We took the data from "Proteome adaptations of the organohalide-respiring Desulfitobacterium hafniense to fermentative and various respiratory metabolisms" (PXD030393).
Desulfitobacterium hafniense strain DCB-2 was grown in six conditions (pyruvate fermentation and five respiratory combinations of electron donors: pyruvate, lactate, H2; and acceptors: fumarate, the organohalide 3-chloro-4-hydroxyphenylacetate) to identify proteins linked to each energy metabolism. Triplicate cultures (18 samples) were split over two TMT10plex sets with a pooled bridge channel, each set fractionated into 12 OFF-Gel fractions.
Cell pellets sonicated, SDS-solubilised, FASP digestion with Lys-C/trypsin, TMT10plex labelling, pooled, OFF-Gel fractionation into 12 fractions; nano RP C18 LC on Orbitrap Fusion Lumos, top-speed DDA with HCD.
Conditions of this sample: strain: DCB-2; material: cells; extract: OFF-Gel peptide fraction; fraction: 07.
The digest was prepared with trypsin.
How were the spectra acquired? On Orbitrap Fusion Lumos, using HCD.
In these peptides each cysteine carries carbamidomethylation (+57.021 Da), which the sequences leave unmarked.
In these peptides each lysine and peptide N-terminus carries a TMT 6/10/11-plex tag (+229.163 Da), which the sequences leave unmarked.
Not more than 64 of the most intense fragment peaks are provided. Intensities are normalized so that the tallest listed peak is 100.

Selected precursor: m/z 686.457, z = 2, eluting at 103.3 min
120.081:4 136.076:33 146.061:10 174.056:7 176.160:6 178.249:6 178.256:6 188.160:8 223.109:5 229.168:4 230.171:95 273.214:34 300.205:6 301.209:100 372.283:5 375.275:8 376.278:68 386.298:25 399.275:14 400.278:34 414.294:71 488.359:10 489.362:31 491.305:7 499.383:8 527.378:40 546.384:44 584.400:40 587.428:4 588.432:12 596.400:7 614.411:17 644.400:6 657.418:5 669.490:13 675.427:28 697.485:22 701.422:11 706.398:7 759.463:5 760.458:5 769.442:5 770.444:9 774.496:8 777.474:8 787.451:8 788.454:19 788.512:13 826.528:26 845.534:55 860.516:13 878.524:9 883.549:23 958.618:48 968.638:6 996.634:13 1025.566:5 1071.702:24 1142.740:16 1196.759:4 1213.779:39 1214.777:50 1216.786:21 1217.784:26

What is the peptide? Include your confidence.
AILGLEGLK
Probability correct: 0.99

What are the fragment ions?
cleaved tag 230.171
a1 273.214
b1 301.209
y1 376.278
a2 386.298
b2 414.294
y2 489.362
a3 499.383
b3 527.378
y3 546.384
b4 584.400
y4-H2O 657.418
a5 669.490
y4 675.427
b5 697.485
y5 788.512
b6 826.528
y6 845.534
b7 883.549
y7 958.618
a8 968.638
b8 996.634
y8 1071.702

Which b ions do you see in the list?
b1, b2, b3, b4, b5, b6, b7 and b8.